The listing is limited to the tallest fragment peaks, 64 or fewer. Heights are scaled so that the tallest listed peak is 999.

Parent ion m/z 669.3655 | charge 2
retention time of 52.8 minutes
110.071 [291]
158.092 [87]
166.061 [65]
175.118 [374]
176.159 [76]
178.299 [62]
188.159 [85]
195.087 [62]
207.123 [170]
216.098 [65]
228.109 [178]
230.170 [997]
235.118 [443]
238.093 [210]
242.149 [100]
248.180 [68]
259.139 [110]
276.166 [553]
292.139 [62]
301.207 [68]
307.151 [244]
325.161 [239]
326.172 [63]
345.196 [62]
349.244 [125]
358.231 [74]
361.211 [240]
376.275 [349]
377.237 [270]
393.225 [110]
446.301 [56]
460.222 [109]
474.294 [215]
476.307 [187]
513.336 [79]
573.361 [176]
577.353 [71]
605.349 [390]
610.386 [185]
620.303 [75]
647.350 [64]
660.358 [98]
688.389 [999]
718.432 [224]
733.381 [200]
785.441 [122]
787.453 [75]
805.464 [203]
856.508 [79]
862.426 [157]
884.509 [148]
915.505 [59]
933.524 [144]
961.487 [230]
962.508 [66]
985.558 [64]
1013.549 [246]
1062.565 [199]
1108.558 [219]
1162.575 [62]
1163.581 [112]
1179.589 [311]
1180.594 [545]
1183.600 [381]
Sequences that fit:
- [+229.1629]-FVELSQETR - high, 99%
Modifications: a TMT 6/10/11-plex tag on the N-terminus | Elemental formula: C56[13C]4H97N14[15N]O19 | Monoisotopic mass: 1336.7190 Da | Share of listed intensity explained: 39% | Precursor neutral mass: 1336.716 Da | Order taken from the database: none
Ions assigned: 230.170 [tag ion] | 276.166 [y2+] | 605.349 [b3+] | 175.118 [y1+] | 377.237 [b1+] | 961.487 [y8+] | 718.432 [b4+] | 805.464 [b5+] | 733.381 [y6+] | 1062.565 [b7+] | 476.307 [b2+] | 862.426 [y7+] | 933.524 [b6+] | 349.244 [a1+] | 259.139 [y2-NH3+] | 660.358 [precursor-H2O++] | 158.092 [y1-NH3+] | 787.453 [b5-H2O+] | 620.303 [y5+] | 577.353 [a3+] | 915.505 [b6-H2O+]

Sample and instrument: The study covers Homo sapiens and Mus musculus. Sample conditions: method: TMT isobaric labelling, high pH reversed-phase fractionation, nanoLC-MS/MS DDA; fraction: fraction 10. The digestion used trypsin. Spectra were acquired by HCD fragmentation.